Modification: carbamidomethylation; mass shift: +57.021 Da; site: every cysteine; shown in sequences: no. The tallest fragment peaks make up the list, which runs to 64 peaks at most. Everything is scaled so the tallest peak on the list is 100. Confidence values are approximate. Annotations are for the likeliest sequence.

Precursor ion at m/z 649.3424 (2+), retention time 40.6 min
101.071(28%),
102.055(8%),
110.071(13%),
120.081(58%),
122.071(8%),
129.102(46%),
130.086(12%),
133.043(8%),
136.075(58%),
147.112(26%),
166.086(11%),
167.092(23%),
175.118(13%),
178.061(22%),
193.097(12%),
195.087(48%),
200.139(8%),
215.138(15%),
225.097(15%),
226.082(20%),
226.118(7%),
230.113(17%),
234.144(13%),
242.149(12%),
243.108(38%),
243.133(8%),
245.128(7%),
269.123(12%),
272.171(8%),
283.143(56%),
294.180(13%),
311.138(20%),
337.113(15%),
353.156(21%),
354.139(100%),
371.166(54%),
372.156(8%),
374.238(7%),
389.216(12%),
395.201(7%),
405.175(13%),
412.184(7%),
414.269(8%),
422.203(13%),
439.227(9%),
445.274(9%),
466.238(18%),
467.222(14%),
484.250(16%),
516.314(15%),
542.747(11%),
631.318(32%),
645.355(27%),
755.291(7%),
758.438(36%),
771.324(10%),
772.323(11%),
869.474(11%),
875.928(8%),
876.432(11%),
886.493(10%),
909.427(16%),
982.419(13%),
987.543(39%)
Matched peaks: 147.112 is y1, 374.238 is y3, 445.274 is y4, 516.314 is y5, 645.355 is y6, 758.438 is y7, 886.493 is y8, 987.543 is y9, 311.138 is b2, 412.184 is b3, 129.102 is y1-H2O, 130.086 is y1-NH3, 869.474 is y8-NH3, 283.143 is a2, 101.071 is imm(Q), 102.055 is imm(E), 120.081 is imm(F), 136.075 is imm(Y)
First choice: FYTQLEAAQVK (prob. 99%)
Formula: C60H92N14O18 | Theoretical neutral mass: 1296.6714 Da | Protein: PAN2-PAN3 deadenylation complex subunit PAN3 (LOC116290611, A0A6P8HD12) | Location: 557-567 | Residues whose order the peaks leave open: F1-Y2, Q9-V10

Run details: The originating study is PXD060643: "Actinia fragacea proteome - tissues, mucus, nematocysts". Sample organism: Actinia fragacea. Sample details: material: nematocysts; extract: SDT buffer protein extract, trypsin digest. Peptides were produced with trypsin as the protease. Instrument used: Q Exactive HF.